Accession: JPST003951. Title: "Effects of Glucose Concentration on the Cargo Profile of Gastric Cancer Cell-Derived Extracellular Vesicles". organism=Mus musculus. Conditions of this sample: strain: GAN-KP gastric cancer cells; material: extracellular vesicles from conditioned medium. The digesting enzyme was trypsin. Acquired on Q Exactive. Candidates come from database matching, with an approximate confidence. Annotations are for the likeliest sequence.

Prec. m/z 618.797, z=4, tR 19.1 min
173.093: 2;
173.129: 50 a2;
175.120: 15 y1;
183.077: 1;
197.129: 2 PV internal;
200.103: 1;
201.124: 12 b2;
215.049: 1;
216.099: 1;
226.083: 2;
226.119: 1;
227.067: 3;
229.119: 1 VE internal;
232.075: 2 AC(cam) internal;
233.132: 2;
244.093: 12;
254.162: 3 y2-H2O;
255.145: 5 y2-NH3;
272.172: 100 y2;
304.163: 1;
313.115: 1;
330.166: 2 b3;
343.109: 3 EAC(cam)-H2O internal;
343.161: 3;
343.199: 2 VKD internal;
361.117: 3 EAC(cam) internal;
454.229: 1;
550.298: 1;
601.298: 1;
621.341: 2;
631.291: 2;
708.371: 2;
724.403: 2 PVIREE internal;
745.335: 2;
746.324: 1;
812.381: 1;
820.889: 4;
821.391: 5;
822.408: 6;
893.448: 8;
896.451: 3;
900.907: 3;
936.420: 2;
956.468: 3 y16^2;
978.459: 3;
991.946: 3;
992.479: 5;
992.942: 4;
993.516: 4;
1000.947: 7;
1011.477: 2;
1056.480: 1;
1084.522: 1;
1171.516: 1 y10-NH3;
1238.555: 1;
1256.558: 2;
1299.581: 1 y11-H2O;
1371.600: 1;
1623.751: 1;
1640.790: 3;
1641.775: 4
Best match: TVEAC(cam)PVIREEGDNC(cam)QVKDPR - 0.90
Mods: carbamidomethylation on C5 and carbamidomethylation on C15
Molecular formula: C100H166N32O37S2
Calculated monoisotopic mass: 2471.1533 Da
Intensity explained: 63%
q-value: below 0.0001
Protein's organism: Mus musculus
Precursor neutral mass: 2471.159 Da
Order taken from the database: T1-V2, A4-C5, P6-D19